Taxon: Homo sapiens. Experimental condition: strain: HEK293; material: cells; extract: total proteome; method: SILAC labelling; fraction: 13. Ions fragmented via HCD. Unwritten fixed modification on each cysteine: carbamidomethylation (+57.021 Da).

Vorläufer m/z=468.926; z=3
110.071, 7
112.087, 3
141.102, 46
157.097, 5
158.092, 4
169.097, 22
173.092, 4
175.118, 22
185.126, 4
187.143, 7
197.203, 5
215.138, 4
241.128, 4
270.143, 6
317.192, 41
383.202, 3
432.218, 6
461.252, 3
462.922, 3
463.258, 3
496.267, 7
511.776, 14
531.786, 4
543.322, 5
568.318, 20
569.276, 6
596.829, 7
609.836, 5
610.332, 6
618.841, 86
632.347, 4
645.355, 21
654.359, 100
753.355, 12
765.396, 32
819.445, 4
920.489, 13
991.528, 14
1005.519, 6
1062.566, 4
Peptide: PATLTRPVHDAAR (0.99)
Chemical formula: C60H101N21O18 | Calculated mass: 1403.7633 Da | Matched intensity: 84% | Cleavages seen: 10 of 12
Identified fragments:
| m/z | ion |
|---|---|
| 175.118 | y1 |
| 317.192 | y3 |
| 432.218 | y4 |
| 569.276 | y5 |
| 765.396 | y7 |
| 383.202 | y7++ |
| 461.252 | y8++ |
| 511.776 | y9++ |
| 568.318 | y10++ |
| 618.841 | y11++ |
| 654.359 | y12++ |
| 169.097 | b2 |
| 270.143 | b3 |
| 158.092 | y1-NH3 |
| 1005.519 | y9-NH3 |
| 609.836 | y11-H2O++ |
| 610.332 | y11-NH3++ |
| 645.355 | y12-H2O++ |
| 141.102 | a2 |
| 462.922 | precursor-H2O+++ |
| 173.092 | internal-AT |
| 187.143 | internal-TL-CO |
| 215.138 | internal-TL |
| 110.071 | imm H |
| 112.087 | imm R-NH3 |
| 463.258 | precursor-H2O+++ 13C |